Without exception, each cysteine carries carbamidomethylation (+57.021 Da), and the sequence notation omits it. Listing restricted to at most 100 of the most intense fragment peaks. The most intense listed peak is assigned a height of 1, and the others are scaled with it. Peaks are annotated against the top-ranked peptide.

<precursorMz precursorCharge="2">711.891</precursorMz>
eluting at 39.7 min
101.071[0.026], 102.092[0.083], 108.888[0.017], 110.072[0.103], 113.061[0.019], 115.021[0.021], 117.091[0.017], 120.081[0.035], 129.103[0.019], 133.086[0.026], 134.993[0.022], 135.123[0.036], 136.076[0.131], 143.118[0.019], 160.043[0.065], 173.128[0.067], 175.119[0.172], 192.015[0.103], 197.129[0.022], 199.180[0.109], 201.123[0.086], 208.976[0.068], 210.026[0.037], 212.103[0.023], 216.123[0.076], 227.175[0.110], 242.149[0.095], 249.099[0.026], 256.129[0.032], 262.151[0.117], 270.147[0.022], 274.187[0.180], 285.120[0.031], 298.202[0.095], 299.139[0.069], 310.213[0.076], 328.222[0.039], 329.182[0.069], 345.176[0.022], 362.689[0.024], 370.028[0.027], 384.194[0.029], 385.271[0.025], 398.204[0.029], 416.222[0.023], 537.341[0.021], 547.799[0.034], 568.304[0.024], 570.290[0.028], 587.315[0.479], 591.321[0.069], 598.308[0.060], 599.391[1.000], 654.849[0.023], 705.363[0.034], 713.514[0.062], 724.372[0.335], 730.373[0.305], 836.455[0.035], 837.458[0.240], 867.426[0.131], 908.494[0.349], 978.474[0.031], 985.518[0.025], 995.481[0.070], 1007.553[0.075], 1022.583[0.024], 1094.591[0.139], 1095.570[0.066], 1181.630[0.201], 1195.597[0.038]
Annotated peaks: 175.119 y1 +R; 274.187 y2 +V; 587.315 y5 +PSE; 724.372 y6 +H; 837.458 y7 +L; 908.494 y8 +A; 1007.553 y9 +V; 1094.591 y10 +S; 547.799 y10++; 1181.630 y11 +S; 591.321 y11++; 242.149 b3 +GAI; 329.182 b4 +S; 836.455 b9; 570.290 y5-NH3; 398.204 b5-H2O; 568.304 b7-H2O; 101.071 a2; 173.128 int. IS-CO; 201.123 int. IS; 345.176 int. SSVA; 110.072 Imm-H
Peptide: GAISSVALHPSEVR - 99%
Mods: none; Calculated monoisotopic mass: 1421.7627 Da; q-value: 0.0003; Species: Mus musculus; Stretches of unproven order: G1-I3, P10-E12

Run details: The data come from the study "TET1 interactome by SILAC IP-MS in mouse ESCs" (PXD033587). Organism: Mus musculus. Digestion of the proteins employed trypsin. The instrument in this experiment was LTQ Orbitrap Velos; ions were fragmented by HCD.